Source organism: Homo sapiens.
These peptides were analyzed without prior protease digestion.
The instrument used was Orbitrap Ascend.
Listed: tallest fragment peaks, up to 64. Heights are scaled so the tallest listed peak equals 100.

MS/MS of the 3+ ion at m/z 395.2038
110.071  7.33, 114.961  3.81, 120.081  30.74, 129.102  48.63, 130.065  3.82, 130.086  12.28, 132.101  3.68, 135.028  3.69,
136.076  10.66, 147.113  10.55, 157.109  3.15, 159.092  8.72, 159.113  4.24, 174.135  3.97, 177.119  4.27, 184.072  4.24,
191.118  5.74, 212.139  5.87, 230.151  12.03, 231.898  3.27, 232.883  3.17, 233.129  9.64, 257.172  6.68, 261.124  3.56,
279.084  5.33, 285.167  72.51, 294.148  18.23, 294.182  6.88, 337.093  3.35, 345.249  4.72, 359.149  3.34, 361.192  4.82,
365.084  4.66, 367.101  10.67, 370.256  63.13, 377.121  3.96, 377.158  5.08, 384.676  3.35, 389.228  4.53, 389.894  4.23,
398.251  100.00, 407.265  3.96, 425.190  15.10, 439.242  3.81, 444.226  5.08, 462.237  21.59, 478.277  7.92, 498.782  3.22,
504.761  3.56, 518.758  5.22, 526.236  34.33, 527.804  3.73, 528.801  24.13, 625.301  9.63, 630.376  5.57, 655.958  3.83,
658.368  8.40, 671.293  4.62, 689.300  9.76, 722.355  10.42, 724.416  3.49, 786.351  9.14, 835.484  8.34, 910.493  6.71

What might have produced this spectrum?
RQIPYTMM(ox)K
ID confidence: 95%
Alternatives: nothing close

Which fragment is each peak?
129.10  y1-H2O
130.09  y1-NH3
136.08  immonium Y
147.11  y1
191.12  b3-NH3++
230.15  y2-CH4SO
233.13  int. PY-CO
257.17  a2
261.12  int. PY
279.08  int. MM(ox)
285.17  b2
294.15  y2
361.19  y3-CH4SO
370.26  a3
384.68  y6-H2O++
398.25  b3
425.19  y3
462.24  y4-CH4SO
478.28  b4-NH3
526.24  y4
625.30  y5-CH4SO
630.38  a5
658.37  b5
671.29  y5-H2O
689.30  y5
722.36  y6-CH4SO
786.35  y6

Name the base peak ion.
Ion b3 is the peak at m/z 398.251: the first 3 residues (RQI), charge 1+.

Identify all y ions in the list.
y1, y2, y3, y4, y5 and y6.